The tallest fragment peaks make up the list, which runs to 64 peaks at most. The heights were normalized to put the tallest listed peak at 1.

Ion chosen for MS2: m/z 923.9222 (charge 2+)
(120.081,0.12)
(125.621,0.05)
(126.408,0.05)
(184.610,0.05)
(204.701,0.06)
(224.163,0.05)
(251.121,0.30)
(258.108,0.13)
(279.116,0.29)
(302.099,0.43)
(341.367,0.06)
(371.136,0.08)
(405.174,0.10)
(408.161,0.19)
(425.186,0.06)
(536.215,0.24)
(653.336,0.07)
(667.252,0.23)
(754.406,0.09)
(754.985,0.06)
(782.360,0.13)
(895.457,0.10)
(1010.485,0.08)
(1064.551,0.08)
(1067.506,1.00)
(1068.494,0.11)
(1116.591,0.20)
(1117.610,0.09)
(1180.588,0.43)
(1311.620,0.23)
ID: MFEQMIGDIEYDVTR
Est. probability: 0.99
Mass error: +1.2 ppm
Share of listed intensity explained: 68%
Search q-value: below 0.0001
Order not fixed by the main ion series: M1-F2, Y11-R15
Annotation: 653.34 [y5] | 782.36 [y6] | 895.46 [y7] | 1010.49 [y8] | 1067.51 [y9] | 1180.59 [y10] | 1311.62 [y11] | 279.12 [b2] | 408.16 [b3] | 536.22 [b4] | 667.25 [b5] | 251.12 [a2] | 258.11 [internal EQ] | 120.08 [imm. F]

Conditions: Cleaved with trypsin. MS2 spectra: HCD, acquired on Q Exactive HF.